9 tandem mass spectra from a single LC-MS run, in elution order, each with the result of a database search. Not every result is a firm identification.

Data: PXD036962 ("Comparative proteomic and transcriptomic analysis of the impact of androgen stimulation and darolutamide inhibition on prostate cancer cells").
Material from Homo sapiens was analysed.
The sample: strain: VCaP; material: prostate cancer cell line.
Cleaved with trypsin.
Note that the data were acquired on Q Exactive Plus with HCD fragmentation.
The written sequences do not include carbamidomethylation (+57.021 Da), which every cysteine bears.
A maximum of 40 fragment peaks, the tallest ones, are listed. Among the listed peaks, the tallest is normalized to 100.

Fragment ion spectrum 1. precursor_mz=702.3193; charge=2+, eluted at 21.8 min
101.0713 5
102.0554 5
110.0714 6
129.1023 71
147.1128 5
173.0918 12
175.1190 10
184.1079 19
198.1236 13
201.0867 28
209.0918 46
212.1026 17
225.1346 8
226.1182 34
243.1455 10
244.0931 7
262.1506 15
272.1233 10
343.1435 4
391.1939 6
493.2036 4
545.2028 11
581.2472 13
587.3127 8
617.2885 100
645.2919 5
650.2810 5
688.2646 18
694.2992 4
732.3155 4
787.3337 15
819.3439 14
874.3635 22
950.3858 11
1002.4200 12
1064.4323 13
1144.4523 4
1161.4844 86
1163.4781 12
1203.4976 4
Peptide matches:
1. NKPNMSDPEESR (99%)
PTMs: none | Molecular formula: C55H90N18O23S | Calculated mass: 1402.6147 Da | Protein's organism: Homo sapiens
Assigned peaks: 102.06 (immonium E) | 175.12 (y1) | 184.11 (int. PN-28) | 212.10 (int. PN) | 225.13 (b2-18) | 226.12 (b2-17) | 243.15 (b2) | 262.15 (y2) | 343.14 (int. PNM) | 391.19 (y3) | 545.20 (int. PNMSD) | 581.25 (y10^2+) | 617.29 (y5) | 645.29 (y11^2+) | 732.32 (y6) | 787.33 (b7) | 819.34 (y7) | 950.39 (y8) | 1064.43 (y9) | 1144.45 (y10-17) | 1161.48 (y10)

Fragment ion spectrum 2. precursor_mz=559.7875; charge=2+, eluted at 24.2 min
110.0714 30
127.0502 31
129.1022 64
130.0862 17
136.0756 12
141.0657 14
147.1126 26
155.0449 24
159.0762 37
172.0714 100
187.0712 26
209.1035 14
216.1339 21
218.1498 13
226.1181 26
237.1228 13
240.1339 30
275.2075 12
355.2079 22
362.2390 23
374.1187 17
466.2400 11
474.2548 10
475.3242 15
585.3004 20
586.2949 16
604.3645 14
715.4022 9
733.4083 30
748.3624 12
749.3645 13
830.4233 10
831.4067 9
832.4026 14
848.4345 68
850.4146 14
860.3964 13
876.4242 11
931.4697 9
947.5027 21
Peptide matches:
1. GNVDEELSKK (99%)
PTMs: none | Molecular formula: C46H79N13O19 | Calculated mass: 1117.5615 Da | Protein's organism: Homo sapiens
Assigned peaks: 129.10 (y1-18) | 130.09 (y1-17) | 147.11 (y1) | 155.04 (b2-17) | 172.07 (b2) | 216.13 (int. SK) | 275.21 (y2) | 362.24 (y3) | 374.12 (int. DEE) | 474.25 (y8^2+) | 475.32 (y4) | 604.36 (y5) | 715.40 (y6-18) | 733.41 (y6) | 830.42 (y7-18) | 831.41 (y7-17) | 848.43 (y7) | 947.50 (y8)

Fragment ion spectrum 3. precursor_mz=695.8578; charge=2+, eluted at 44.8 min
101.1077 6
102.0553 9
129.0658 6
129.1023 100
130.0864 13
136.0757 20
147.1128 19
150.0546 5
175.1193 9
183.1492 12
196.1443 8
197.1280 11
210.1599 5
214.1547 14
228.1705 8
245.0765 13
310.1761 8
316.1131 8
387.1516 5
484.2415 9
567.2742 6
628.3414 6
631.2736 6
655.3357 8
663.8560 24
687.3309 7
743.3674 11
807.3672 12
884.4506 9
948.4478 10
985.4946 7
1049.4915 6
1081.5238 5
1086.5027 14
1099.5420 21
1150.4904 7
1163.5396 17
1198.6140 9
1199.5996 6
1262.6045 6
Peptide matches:
1. KVNTGFLM(+15.99)SSYK (99%)
PTMs: oxidation on M8 | Molecular formula: C62H99N15O19S | Calculated mass: 1389.6962 Da | Protein's organism: Homo sapiens
Assigned peaks: 101.11 (a1) | 129.10 (y1-18) | 130.09 (y1-17) | 136.08 (immonium Y) | 147.11 (y1) | 210.16 (b2-18) | 228.17 (b2) | 310.18 (y2) | 484.24 (y4) | 567.27 (y5-64) | 631.27 (y5) | 663.86 (prec-64^2+) | 884.45 (y8-64) | 948.45 (y8) | 985.49 (y9-64) | 1049.49 (y9) | 1081.52 (b10) | 1099.54 (y10-64) | 1163.54 (y10) | 1198.61 (y11-64) | 1262.60 (y11)

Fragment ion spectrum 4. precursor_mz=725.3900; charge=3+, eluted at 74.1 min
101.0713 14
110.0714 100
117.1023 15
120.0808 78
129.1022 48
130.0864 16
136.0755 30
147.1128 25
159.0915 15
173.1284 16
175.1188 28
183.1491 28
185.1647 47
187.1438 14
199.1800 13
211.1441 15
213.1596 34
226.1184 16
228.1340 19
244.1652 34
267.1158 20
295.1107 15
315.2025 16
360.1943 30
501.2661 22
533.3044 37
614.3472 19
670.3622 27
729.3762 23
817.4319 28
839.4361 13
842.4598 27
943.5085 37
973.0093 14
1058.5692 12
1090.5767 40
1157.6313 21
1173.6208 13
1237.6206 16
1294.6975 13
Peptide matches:
1. KTAPYKNVNVQNFHISWK (90%)
PTMs: none | Molecular formula: C101H152N28O26 | Calculated mass: 2173.1433 Da | Protein's organism: Homo sapiens
Assigned peaks: 101.07 (immonium Q) | 110.07 (immonium H) | 120.08 (immonium F) | 129.10 (y1-18) | 130.09 (y1-17) | 136.08 (immonium Y) | 147.11 (y1) | 159.09 (immonium W) | 533.30 (y4) | 670.36 (y5) | 817.43 (y6) | 973.01 (y16^2+)

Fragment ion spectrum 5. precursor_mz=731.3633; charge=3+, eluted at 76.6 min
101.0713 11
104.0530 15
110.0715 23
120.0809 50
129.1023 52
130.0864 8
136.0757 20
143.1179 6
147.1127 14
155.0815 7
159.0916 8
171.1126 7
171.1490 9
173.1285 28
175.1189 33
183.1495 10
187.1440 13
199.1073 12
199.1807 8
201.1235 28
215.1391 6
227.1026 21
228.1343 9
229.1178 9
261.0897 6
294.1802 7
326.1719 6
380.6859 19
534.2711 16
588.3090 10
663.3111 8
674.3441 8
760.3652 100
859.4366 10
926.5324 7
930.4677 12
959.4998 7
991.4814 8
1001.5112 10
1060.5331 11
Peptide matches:
1. GDTSM(+15.99)LKPTLMAAVPEIMDR (85%)
2. GDTSMLKPTLM(+15.99)AAVPEIMDR (5%)
The peaks do not settle the modification site.
PTMs: oxidation on M5 | Molecular formula: C92H158N24O31S3 | Calculated mass: 2191.0687 Da | Protein's organism: Homo sapiens
Assigned peaks for the first candidate: 104.05 (immonium M) | 175.12 (y1) | 326.17 (int. VPE) | 380.69 (y6^2+) | 534.27 (y4) | 663.31 (y5) | 760.37 (y6) | 859.44 (y7) | 930.47 (y8) | 1001.51 (y9) | 1060.53 (b10)

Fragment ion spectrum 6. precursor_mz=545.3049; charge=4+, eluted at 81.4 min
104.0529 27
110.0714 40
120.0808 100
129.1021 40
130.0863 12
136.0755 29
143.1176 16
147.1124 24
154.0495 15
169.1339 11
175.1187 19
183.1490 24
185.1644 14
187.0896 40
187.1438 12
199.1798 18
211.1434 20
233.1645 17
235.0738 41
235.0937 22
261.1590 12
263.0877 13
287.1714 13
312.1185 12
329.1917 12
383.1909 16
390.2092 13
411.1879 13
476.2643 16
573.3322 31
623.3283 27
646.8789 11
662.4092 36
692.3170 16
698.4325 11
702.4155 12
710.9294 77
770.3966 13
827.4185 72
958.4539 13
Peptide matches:
1. (-17.03)-QEAVSM(+15.99)IPPLLLNVRPHHK (90%)
PTMs: cyclisation to pyroglutamate on the N-terminus and oxidation on M6 | Molecular formula: C98H160N28O26S | Calculated mass: 2177.1779 Da | Protein's organism: Homo sapiens
Assigned peaks: 104.05 (immonium M) | 110.07 (immonium H) | 129.10 (y1-18) | 130.09 (y1-17) | 147.11 (y1) | 312.12 (b3) | 383.19 (a4) | 411.19 (b4) | 662.41 (y11^2+) | 702.42 (y12-17^2+) | 710.93 (y12^2+)

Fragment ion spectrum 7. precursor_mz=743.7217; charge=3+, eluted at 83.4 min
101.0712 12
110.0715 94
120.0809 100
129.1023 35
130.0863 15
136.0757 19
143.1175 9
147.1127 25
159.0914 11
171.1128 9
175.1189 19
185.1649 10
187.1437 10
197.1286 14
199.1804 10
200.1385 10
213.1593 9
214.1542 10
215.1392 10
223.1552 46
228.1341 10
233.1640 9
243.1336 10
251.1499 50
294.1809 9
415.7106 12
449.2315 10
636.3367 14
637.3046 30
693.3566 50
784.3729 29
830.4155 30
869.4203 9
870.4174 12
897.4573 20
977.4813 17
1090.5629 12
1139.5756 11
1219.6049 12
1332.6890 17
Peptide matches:
1. HLSGNQFILELFHGPTGSFK (99%)
PTMs: none | Molecular formula: C104H153N27O28 | Calculated mass: 2228.1378 Da | Protein's organism: Homo sapiens
Assigned peaks: 101.07 (immonium Q) | 110.07 (immonium H) | 120.08 (immonium F) | 129.10 (y1-18) | 130.09 (y1-17) | 147.11 (y1) | 215.14 (int. LE-28) | 223.16 (a2) | 243.13 (int. LE) | 251.15 (b2) | 294.18 (y2) | 415.71 (y8^2+) | 449.23 (b8^2+) | 636.34 (y6) | 637.30 (b6) | 693.36 (y7) | 784.37 (b7) | 830.42 (y8) | 897.46 (b8) | 977.48 (y9) | 1090.56 (y10) | 1139.58 (b10) | 1219.60 (y11) | 1332.69 (y12)

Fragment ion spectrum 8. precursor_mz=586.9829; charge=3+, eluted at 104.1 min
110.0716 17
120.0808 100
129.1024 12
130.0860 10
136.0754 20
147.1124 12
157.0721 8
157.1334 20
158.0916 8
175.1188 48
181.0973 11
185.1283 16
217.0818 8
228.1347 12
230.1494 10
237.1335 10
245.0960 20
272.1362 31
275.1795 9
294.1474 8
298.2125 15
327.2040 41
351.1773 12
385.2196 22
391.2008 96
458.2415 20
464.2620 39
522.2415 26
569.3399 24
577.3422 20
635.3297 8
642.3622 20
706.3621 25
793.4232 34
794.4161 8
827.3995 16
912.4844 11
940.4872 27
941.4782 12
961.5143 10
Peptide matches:
1. VHNLITDFLALMPM(+15.99)K (99%)
PTMs: oxidation on M14 | Molecular formula: C80H131N19O21S2 | Calculated mass: 1757.9208 Da | Protein's organism: Homo sapiens
Assigned peaks: 110.07 (immonium H) | 120.08 (immonium F) | 129.10 (y1-18) | 130.09 (y1-17) | 147.11 (y1) | 157.13 (int. LA-28) | 185.13 (int. LA) | 217.08 (int. TD) | 228.13 (int. NL) | 230.15 (y2-64) | 237.13 (b2) | 245.10 (int. PM(+15.99)) | 294.15 (y2) | 298.21 (int. LAL) | 327.20 (y3-64) | 351.18 (b3) | 391.20 (y3) | 458.24 (y4-64) | 464.26 (b4) | 522.24 (y4) | 577.34 (b5) | 635.33 (y5) | 642.36 (y6-64) | 706.36 (y6) | 793.42 (b7) | 940.49 (b8)

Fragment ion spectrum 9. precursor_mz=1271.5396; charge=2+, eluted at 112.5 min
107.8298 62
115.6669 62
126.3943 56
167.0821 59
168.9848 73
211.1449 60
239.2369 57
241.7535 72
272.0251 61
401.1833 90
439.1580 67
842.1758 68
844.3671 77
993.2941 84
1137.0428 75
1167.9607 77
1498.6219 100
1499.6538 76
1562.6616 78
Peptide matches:
1. EGGSGSPSFSSPMDIFDM(+15.99)FFGGGGR (60%)
2. other (40%)
Assigned peaks: 844.37 (y8) | 1562.66 (y14)